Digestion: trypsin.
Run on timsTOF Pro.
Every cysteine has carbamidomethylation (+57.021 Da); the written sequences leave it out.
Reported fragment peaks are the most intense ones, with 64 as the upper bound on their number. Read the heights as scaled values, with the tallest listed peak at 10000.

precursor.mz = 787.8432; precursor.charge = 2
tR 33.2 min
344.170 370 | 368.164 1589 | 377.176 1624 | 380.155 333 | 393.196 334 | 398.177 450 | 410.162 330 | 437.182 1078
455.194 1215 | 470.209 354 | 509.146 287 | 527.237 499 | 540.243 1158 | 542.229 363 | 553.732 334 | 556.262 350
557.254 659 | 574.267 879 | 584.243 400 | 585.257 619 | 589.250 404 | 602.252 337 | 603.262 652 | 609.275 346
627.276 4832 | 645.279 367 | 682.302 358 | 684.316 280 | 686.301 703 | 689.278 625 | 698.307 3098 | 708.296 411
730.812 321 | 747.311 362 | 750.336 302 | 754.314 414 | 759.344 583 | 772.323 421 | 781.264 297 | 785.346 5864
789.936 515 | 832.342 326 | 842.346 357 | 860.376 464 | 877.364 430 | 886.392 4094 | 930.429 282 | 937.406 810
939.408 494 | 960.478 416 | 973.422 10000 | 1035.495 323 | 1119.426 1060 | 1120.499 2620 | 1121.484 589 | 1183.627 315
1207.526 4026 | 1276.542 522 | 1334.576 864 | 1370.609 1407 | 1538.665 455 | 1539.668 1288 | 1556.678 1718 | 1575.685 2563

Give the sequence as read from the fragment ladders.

The precursor sits at m/z 787.8432 with charge 2+, so the neutral mass is 1573.672 Da.

y ladder, starting at 19.018 for water plus a proton, read from the C-terminus:
y 377.176: +358.158 = an open gap
y 540.243: +163.067 = Y
y 627.276: +87.033 = S
y 698.307: +71.031 = A
y 785.346: +87.039 = S
y 886.392: +101.046 = T
y 973.422: +87.030 = S
y 1120.499: +147.077 = F
y 1207.526: +87.027 = S
y 1370.609: +163.083 = Y
The whole peptide (MH+) lies 204.07 above the last y ion, matching possibly F + G, or G + M(+15.99) (order not shown)

b series, read from the N-terminus, beginning at a proton (1.007):
b 368.164: +367.157 = an open gap
b 455.194: +87.030 = S
b 602.252: +147.058 = F
b 877.364: +275.112 = possibly F + Q, or K + M(+15.99), or M(+15.99) + Q (order not shown)

Sequence with mass gaps: <gap 204.07>YSFSTSASY<gap 358.158>.

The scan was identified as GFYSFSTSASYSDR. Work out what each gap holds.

Gap 204.07 -> GF (204.090)
Gap 358.158 -> SDR (358.160)
Whole peptide: calculated 1573.669 Da, measured 1573.672.

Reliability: confident, 99%
What each peak is: y3 at 377.18 | y4 at 540.24 | y5 at 627.28 | y6 at 698.31 | y7 at 785.35 | y8 at 886.39 | y9 at 973.42 | y10 at 1120.50 | y11 at 1207.53 | y12 at 1370.61 | y13++ at 759.34 | b3 at 368.16 | b4 at 455.19 | b5 at 602.25 | b8 at 877.36 | y13-H2O++ at 750.34 | b4-H2O at 437.18 | b5-H2O at 584.24 | b7-H2O at 772.32 | a5 at 574.27